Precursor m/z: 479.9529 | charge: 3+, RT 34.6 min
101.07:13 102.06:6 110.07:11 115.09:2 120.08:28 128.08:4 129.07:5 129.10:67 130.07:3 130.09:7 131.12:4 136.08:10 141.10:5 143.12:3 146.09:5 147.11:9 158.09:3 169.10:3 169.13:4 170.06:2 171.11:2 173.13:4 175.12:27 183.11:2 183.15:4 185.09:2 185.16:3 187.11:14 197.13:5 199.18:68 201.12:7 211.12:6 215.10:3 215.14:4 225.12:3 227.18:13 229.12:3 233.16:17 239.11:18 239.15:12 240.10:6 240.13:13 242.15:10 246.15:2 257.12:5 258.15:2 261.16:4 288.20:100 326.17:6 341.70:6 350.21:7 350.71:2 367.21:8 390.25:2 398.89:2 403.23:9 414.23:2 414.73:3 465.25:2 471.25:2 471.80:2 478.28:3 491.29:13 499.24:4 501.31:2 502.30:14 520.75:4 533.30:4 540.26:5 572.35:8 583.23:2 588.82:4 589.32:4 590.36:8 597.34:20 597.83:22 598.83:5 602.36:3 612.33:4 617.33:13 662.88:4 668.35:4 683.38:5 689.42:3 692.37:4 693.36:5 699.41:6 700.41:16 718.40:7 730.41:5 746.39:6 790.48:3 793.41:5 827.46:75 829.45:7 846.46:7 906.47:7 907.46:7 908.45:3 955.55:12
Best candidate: LIQQKPLDVDLR
How sure: 99%
Runners-up: nothing close
Calculated monoisotopic mass: 1436.8351 Da | Precursor error: +1.2 ppm | Explained intensity: 49% | Protein's organism: Toxoplasma gondii | Residues whose order the peaks leave open: none
Fragment ions: immonium Q = 101.07 | y1-NH3 = 158.09 | y1 = 175.12 | int DV-CO = 187.11 | a2 = 199.18 | int LD-CO = 201.12 | int DV = 215.10 | b2 = 227.18 | int LD = 229.12 | int IQ = 242.15 | int QQ = 257.12 | y2 = 288.20 | int PLD = 326.17 | y3 = 403.23 | y7^2 = 414.23 | y8^2 = 478.28 | y4 = 502.30 | y9-H2O^2 = 533.30 | int PLDVD = 540.26 | y10-H2O^2 = 597.34 | y10-NH3^2 = 597.83 | y5 = 617.33 | y11^2 = 662.88 | y6 = 730.41 | y7 = 827.46 | y8 = 955.55

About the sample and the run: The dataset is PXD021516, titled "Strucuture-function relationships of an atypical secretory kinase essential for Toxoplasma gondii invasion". Sample origin: Toxoplasma gondii GT1. RON4 immunoprecipitate run into SDS-PAGE gel, in-gel trypsin digestion, nanoLC (Easy nLC 1000, C18) on Q Exactive Plus Orbitrap. The digesting enzyme was trypsin. Source instrument: Q Exactive Plus.